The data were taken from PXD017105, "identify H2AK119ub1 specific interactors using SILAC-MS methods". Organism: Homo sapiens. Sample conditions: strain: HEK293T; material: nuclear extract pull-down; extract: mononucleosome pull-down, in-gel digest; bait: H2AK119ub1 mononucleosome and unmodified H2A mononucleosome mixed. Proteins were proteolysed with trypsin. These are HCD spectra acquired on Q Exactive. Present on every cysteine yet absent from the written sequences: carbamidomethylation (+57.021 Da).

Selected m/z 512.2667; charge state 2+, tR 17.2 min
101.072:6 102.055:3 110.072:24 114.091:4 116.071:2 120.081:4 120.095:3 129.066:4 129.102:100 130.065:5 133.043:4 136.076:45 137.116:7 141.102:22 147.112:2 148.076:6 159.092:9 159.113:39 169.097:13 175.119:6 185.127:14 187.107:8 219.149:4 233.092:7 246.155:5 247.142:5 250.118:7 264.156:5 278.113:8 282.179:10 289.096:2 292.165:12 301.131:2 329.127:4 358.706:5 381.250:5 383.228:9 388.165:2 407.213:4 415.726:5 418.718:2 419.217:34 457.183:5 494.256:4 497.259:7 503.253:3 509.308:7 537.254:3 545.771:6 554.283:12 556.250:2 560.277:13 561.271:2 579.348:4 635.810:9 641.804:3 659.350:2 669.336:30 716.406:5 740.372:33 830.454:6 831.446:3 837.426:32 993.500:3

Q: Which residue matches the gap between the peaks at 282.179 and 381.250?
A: The gap comes to 99.071. The residue that fits is valine (V), residue mass 99.068.

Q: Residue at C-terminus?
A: Arginine, written R.

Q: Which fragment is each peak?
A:
185.13,y1
282.18,y2
381.25,y3
509.31,y4
669.34,y5
740.37,y6
837.43,y7
419.22,y7^2
187.11,b2
169.10,b2-18
159.11,a2
329.13,PAC internal
388.17,CQV internal
457.18,PACQ internal
556.25,PACQV internal
101.07,Imm-Q
133.04,Imm-C(cam)

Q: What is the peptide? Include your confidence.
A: SVPACQVPR[+10.0083] (0.99)